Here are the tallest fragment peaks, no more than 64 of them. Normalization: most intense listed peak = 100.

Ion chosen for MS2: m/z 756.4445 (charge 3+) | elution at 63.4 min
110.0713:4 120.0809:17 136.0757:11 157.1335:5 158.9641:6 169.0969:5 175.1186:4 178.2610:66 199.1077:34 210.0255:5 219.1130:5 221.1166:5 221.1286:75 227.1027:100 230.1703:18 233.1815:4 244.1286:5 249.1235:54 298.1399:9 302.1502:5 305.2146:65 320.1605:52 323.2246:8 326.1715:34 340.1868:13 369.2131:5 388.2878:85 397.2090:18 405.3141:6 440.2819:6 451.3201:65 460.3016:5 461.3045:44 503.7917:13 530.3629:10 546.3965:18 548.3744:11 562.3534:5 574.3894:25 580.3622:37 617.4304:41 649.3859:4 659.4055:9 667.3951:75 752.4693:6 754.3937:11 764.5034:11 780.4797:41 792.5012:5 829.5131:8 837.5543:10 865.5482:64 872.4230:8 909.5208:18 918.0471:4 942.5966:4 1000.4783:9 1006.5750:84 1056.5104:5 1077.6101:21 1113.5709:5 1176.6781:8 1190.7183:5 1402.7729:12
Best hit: TFAIK(tmtpro)PEVAPELSEK(tmtpro) [near certain, 99%]
Elemental formula: C92[13C]14H173N19[15N]4O30
Monoisotopic mass: 2266.3070 Da
Precursor error: +2.1 ppm
Intensity explained: 73%
Protein's organism: Mus musculus
Neutral mass: 2266.312 Da
Stretches of unproven order: T1-F2, P6-E7
Fragment annotation: 120.0809 imm(F); 169.0969 internal-AP; 199.1077 internal-PE-CO; 219.1130 internal-FA; 221.1286 a2; 227.1027 internal-PE; 249.1235 b2; 298.1399 internal-APE; 302.1502 b3-H2O; 305.2146 intact tag; 320.1605 b3; 326.1715 internal-PEV; 340.1868 internal-PEL; 397.2090 internal-PEVA; 451.3201 y1; 503.7917 y6++; 530.3629 internal-K(tmtpro)P; 546.3965 internal-IK(tmtpro); 562.3534 y2-H2O; 580.3622 y2; 617.4304 internal-AIK(tmtpro); 649.3859 y3-H2O; 659.4055 internal-K(tmtpro)PE; 667.3951 y3; 764.5034 internal-FAIK(tmtpro); 780.4797 y4; 837.5543 a5; 865.5482 b5; 909.5208 y5; 918.0471 y11++; 1006.5750 y6; 1077.6101 y7; 1176.6781 y8; 1190.7183 b8; 1402.7729 y10

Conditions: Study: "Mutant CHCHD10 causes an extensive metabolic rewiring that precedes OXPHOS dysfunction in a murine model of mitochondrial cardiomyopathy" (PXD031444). Species: Mus musculus. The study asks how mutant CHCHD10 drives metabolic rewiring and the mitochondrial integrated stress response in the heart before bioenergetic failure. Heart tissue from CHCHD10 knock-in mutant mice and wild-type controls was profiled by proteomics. Experimental condition: material: heart. The protein sample was treated with trypsin for digestion. Acquisition details: instrument Orbitrap Fusion Lumos, fragmentation HCD.